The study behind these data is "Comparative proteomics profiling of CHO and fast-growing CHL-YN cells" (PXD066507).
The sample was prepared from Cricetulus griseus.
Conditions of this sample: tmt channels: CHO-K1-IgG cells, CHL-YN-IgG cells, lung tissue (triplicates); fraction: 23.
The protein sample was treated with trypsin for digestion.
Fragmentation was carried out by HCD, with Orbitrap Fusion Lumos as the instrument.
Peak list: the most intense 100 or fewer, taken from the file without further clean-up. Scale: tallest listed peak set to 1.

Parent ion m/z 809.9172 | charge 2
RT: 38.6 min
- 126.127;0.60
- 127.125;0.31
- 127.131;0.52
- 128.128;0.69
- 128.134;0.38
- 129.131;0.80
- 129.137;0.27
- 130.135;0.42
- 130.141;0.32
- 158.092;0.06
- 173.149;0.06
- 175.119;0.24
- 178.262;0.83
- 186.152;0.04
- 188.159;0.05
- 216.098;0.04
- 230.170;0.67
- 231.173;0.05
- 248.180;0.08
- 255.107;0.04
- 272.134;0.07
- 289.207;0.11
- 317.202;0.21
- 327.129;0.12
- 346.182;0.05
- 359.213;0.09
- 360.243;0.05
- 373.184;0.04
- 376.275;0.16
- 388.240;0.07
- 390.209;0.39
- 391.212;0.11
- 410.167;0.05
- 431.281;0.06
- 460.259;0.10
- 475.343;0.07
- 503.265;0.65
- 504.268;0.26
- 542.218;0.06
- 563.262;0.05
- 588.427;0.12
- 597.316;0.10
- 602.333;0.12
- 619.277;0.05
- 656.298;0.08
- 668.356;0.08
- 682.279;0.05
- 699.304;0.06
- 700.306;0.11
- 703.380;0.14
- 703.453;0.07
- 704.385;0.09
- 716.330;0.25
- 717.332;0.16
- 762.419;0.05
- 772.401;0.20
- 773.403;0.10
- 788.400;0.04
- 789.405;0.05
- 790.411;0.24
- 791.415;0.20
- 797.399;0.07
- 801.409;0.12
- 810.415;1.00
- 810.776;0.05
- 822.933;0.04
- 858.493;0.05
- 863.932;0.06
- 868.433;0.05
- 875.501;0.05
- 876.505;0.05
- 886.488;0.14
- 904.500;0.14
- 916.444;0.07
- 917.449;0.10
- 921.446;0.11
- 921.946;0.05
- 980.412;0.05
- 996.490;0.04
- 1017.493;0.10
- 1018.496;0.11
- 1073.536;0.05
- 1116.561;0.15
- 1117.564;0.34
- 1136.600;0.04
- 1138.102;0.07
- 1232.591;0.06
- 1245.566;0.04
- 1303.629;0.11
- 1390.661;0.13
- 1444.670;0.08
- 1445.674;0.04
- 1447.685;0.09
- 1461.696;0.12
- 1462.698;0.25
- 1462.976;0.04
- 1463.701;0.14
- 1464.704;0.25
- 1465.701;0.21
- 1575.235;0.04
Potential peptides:
* [TMT6plex]-SADVTSLPGGDTNR: very high
Modified residues: a TMT 6/10/11-plex tag on the N-terminus; Molecular formula: C63[13C]4H112N19[15N]O26; Calculated monoisotopic mass: 1617.8161 Da; Mass error: +2.3 ppm; Explained intensity: 59%; Bond coverage: 10 of 13; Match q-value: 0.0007; Precursor neutral mass: 1617.820 Da
Fragment matches:
mz,ion
175.119,y1 +R
390.209,y3 +TN
619.277,y6 +GGD
716.330,y7 +P
916.444,y9 +SL
1017.493,y10 +T
1116.561,y11 +V
317.202,b1 +[TMT6plex]-S
388.240,b2 +A
503.265,b3 +D
602.333,b4 +V
703.380,b5 +T
790.411,b6 +S
158.092,y1-17
272.134,y2-17
373.184,y3-17
699.304,y7-17
772.401,b6-18
289.207,a1
360.243,a2
762.419,a6
327.129,internal PGGD
542.218,internal PGGDTN
230.170,intact tag
126.127,tag reporter
127.125,tag reporter
127.131,tag reporter
128.128,tag reporter
128.134,tag reporter
129.131,tag reporter
129.137,tag reporter
130.135,tag reporter
130.141,tag reporter
231.173,intact tag M+1
391.212,y3 M+1
504.268,b3 M+1
704.385,b5 M+1
717.332,y7 M+1
773.403,b6-18 M+1
791.415,b6 M+1
1018.496,y10 M+1